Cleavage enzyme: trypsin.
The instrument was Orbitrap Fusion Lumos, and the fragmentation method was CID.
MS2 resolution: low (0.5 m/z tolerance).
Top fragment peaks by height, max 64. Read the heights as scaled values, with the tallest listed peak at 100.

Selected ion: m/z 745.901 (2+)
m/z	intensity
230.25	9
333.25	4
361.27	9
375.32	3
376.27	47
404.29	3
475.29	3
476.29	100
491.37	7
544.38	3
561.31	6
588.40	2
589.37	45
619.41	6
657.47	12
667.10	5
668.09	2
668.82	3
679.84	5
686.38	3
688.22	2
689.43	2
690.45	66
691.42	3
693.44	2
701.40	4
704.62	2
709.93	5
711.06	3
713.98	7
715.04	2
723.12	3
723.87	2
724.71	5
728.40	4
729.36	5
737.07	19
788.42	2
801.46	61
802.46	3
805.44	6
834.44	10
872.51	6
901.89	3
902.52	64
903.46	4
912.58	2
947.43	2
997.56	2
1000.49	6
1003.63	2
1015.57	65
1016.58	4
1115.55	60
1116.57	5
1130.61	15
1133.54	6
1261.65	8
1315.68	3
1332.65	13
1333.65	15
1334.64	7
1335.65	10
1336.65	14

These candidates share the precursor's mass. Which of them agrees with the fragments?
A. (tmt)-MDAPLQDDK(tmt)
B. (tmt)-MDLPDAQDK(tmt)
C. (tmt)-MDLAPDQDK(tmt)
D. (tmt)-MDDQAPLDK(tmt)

Select B ((tmt)-MDLPDAQDK(tmt)).

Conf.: confident, 99%
Identified fragments: 333.25 a1 | 361.27 b1 | 376.27 y1 | 476.29 b2 | 491.37 y2 | 561.31 a3 | 589.37 b3 | 619.41 y3 | 686.38 b4 | 690.45 y4 | 691.42 y4 isotope | 737.07 precursor-H2O²⁺ | 788.42 y5-NH3 | 801.46 b5 | 802.46 b5 isotope | 805.44 y5 | 872.51 b6 | 902.52 y6 | 903.46 y6 isotope | 997.56 y7-H2O | 1000.49 b7 | 1015.57 y7 | 1016.58 y7 isotope | 1115.55 b8 | 1116.57 b8 isotope | 1130.61 y8